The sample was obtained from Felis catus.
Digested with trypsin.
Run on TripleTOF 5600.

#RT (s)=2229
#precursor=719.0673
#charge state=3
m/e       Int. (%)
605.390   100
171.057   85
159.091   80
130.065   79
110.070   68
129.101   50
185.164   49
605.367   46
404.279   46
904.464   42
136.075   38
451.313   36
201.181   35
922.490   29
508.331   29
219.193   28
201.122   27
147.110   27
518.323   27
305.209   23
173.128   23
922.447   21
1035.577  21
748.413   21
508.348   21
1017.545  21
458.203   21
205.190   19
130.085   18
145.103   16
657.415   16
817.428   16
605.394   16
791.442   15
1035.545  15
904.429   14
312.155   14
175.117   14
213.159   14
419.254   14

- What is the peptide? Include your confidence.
  1. [iTRAQ8plex]-VNTESSLWSLEPGK[iTRAQ8plex] (99%)

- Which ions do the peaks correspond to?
  159.091 Imm-W, 404.279 b(1), 451.313 y(1), 508.331 y(2), 518.323 b(2), 605.394 y(3), 748.413 b(4), 817.428 b(5)-H2O, 904.464 b(6)-H2O, 922.490 b(6), 1017.545 b(7)-H2O, 1035.577 b(7)